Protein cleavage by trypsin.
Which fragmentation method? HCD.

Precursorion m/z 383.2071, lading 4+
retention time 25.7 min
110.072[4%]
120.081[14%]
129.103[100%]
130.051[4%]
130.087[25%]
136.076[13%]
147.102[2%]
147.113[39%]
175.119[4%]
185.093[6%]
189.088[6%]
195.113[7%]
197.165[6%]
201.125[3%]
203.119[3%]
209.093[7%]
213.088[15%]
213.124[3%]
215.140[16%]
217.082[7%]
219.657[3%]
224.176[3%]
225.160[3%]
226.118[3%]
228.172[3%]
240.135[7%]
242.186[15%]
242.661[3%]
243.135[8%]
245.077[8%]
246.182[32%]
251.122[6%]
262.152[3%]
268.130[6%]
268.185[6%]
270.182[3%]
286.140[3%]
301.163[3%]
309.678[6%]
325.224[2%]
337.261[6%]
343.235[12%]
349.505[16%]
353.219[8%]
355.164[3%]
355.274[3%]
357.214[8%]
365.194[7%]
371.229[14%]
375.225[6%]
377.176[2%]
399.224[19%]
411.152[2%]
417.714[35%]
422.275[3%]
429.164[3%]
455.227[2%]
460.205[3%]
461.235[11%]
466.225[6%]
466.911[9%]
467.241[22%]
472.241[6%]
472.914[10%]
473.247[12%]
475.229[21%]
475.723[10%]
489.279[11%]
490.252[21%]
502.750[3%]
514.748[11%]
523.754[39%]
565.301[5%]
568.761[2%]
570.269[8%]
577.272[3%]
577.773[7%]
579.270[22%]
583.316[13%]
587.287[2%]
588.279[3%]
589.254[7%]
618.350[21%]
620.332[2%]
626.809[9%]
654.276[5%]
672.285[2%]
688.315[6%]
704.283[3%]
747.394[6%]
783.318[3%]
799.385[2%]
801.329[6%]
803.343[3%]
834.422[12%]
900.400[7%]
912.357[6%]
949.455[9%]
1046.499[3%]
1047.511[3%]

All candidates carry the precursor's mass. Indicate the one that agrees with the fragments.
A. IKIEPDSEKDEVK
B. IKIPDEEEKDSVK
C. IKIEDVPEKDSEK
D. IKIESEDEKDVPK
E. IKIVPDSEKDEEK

A. Count the b and y ions that match: 19 for A, 8 for B, 9 for C, 10 for D and 5 for E.

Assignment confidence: confident
Assignments: 129.103 -> y1-H2O | 130.087 -> y1-NH3 | 147.113 -> y1 | 185.093 -> int(PD-CO) | 189.088 -> int(SE-CO) | 213.088 -> int(PD) | 215.140 -> int(IE-CO) | 217.082 -> int(SE) | 224.176 -> b2-H2O | 225.160 -> b2-NH3 | 228.172 -> y2-H2O | 242.186 -> b2 | 242.661 -> b4^2 | 243.135 -> int(IE) | 245.077 -> int(DE) | 246.182 -> y2 | 301.163 -> y5-NH3^2 | 309.678 -> y5^2 | 337.261 -> b3-H2O | 349.505 -> y9^3 | 353.219 -> int(KIE-H2O) | 355.274 -> b3 | 357.214 -> y3-H2O | 365.194 -> y6-H2O^2 | 371.229 -> int(KIE) | 375.225 -> y3 | 417.714 -> y7^2 | 429.164 -> int(EPDS) | 460.205 -> int(DSEK) | 466.225 -> y8-H2O^2 | 472.241 -> y4-H2O | 472.914 -> y12^3 | 473.247 -> y12^3 13C | 475.229 -> y8^2 | 490.252 -> y4 | 514.748 -> y9-H2O^2 | 523.754 -> y9^2 | 579.270 -> y10-H2O^2 | 588.279 -> y10^2 | 618.350 -> y5 | 672.285 -> int(PDSEKD) | 747.394 -> y6 | 834.422 -> y7 | 949.455 -> y8 | 1046.499 -> y9 | 1047.511 -> y9 13C